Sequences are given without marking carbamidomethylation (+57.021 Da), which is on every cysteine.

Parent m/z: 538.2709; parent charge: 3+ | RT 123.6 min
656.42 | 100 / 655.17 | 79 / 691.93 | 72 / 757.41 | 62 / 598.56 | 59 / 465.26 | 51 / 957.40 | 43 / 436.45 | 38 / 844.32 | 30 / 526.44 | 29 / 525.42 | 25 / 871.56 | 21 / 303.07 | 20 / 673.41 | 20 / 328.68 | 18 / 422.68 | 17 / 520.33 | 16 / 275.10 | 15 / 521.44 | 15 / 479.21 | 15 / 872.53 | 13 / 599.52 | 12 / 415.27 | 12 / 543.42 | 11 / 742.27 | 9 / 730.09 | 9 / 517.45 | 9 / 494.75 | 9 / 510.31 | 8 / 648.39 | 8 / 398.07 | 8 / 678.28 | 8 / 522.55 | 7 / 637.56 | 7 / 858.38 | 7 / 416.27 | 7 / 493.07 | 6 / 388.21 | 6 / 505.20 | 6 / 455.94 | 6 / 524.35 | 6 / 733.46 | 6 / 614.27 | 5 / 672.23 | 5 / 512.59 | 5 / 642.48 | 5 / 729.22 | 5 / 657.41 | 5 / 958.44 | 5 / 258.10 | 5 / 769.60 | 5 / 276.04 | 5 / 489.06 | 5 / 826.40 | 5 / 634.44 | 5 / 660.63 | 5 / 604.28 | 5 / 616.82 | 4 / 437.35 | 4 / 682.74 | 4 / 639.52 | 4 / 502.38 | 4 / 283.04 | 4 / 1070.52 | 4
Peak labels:
- y3, 415.27
- y4, 543.42
- y5, 656.42
- y5^2, 328.68
- y6, 769.60
- y10^2, 634.44
- y11^2, 691.93
- y12^2, 757.41
- b5, 614.27
- b6, 729.22
- b7, 844.32
- b7^2, 422.68
- b8, 957.40
- b8^2, 479.21
- b9, 1070.52
- b11^2, 673.41
- b12^2, 730.09
- y4-18, 525.42
- b4-18, 465.26
- y5 13C, 657.41
- b8 13C, 958.44
Sequence: VMDHMDDIIQFIK(+8.01), probability 99%
Explained intensity: 50% | Observed mass: 1611.791 Da | Residues the ladder does not order: H4-M5

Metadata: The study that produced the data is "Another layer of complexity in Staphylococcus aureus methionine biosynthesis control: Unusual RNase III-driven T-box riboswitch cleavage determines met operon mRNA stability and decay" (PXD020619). The sample was sourced from Staphylococcus aureus subsp. aureus str. Newman. The peptides come from proteins digested with trypsin. Note that fragmentation was by CID. Fragments were measured at unit resolution, so match them within 0.5 m/z.